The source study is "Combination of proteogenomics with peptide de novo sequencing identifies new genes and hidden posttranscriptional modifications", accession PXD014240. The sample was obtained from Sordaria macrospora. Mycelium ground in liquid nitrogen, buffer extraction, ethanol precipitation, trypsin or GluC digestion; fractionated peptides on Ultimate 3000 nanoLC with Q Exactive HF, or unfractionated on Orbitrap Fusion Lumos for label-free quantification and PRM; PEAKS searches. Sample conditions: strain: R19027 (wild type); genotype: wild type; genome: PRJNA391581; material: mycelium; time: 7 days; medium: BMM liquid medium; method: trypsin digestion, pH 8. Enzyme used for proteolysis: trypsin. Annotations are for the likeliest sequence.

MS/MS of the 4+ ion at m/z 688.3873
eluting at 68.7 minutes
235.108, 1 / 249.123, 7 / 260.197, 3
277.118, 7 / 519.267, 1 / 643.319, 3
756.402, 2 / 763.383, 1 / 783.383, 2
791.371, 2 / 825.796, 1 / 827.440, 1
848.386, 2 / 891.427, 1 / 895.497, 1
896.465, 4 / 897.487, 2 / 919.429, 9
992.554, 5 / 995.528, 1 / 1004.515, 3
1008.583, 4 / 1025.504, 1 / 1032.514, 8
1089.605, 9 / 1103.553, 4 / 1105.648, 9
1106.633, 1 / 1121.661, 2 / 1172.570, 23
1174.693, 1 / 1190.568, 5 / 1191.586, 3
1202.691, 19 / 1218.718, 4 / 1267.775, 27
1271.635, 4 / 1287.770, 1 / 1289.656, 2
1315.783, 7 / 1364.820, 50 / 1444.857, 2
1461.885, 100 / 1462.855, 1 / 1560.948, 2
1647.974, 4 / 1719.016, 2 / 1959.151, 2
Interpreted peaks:
m/z 249.123: a2
m/z 260.197: y2
m/z 277.118: b2
m/z 791.371: b6
m/z 848.386: b7
m/z 919.429: b8
m/z 1004.515: a9
m/z 1032.514: b9
m/z 1103.553: b10
m/z 1172.570: b11-H2O
m/z 1267.775: y12
m/z 1271.635: b12-H2O
m/z 1289.656: b12
m/z 1364.820: y13
m/z 1444.857: y14-NH3
m/z 1461.885: y14
m/z 1560.948: y15
m/z 1647.974: y16
m/z 1719.016: y17
Candidates, best first:
1. FELTYHGALASVPPPSTRPLTAALIK	90%
PTMs: none; Elemental formula: C128H204N32O35; Calculated mass: 2749.5167 Da; Mass error: +1.2 ppm; Matched intensity: 73%; Backbone bonds with an ion: 11 of 25; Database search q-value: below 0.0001; Protein's organism: Sordaria macrospora; Precursor neutral mass: 2749.520 Da; Order not shown by the fragments: F1-E2, L3-H6, P15-L24, I25-K26